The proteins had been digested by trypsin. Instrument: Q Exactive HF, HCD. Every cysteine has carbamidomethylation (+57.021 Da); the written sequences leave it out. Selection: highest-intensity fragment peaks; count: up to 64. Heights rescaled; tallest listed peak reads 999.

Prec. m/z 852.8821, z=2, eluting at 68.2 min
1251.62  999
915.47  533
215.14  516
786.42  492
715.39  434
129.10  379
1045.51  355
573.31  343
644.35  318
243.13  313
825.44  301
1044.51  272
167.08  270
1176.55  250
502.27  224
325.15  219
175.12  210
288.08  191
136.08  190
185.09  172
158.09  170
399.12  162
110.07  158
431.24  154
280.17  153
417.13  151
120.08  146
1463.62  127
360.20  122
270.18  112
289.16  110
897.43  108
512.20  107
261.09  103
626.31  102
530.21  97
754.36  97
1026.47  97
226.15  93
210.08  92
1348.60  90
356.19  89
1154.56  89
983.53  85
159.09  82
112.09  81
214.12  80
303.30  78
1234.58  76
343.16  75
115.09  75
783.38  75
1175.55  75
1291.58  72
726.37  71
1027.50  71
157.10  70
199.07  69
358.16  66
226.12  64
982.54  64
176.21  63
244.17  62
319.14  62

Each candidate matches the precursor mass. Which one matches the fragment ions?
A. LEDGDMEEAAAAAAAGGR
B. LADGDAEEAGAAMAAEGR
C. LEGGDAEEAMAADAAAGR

The answer is A. Matched b and y ions per candidate: 15 for A, 2 for B and 3 for C.

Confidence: 0.99
Fragment annotation:
immonium R-NH3	112.09
y1-NH3	158.09
y1	175.12
internal-AAA	214.12
a2	215.14
b2	243.13
internal-ME	261.09
internal-DGD	288.08
y3	289.16
internal-EAAA	343.16
b3	358.16
y4	360.20
internal-EDGD	417.13
y5	431.24
y6	502.27
b5-H2O	512.20
b5	530.21
y7	573.31
y8	644.35
y9	715.39
y10	786.42
y11	915.47
y12	1044.51
y12 isotope	1045.51
y13	1175.55